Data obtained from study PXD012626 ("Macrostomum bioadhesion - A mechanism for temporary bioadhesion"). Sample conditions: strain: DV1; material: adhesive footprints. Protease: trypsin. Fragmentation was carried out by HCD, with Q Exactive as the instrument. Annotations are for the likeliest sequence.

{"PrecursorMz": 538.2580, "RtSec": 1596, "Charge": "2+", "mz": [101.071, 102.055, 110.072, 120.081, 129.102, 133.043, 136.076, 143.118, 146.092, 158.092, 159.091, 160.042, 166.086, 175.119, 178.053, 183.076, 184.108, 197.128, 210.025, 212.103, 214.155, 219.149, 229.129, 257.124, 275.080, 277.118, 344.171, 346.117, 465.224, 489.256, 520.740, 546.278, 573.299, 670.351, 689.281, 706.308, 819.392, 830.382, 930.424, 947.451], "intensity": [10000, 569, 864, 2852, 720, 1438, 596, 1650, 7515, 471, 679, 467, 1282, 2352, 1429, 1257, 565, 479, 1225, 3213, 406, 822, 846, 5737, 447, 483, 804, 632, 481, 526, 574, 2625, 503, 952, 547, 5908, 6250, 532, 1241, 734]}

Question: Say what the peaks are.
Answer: 175.12 [y1 +R]; 489.26 [y4 +GAW]; 546.28 [y5 +G]; 706.31 [y6 +C[Carbamidomethyl]]; 819.39 [y7 +I]; 947.45 [y8 +Q]; 257.12 [b2 +[Carbamidomethyl]-AQ]; 158.09 [y1-NH3]; 344.17 [y2-NH3]; 689.28 [y6-NH3]; 930.42 [y8-NH3]; 101.07 [a1]; 229.13 [a2]; 275.08 [int(C[Carbamidomethyl]GG)]; 346.12 [int(C[Carbamidomethyl]GGA)]; 133.04 [imm C(cam)]; 159.09 [imm W]

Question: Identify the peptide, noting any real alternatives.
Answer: {"[Carbamidomethyl]-AQIC[Carbamidomethyl]GGAWR": "90%"}

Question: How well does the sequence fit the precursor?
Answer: The expected m/z is 538.2587, making the error -1.3 ppm.

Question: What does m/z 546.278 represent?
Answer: The annotation at m/z 546.278 is y5, which stands for the last 5 residues (GGAWR), charge 1+.

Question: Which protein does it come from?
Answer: WSC domain-containing protein (BOX15_Mlig032065g1, A0A267G580), residues 1080 to 1088 (shared; other genes: 5).

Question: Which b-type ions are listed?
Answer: b2.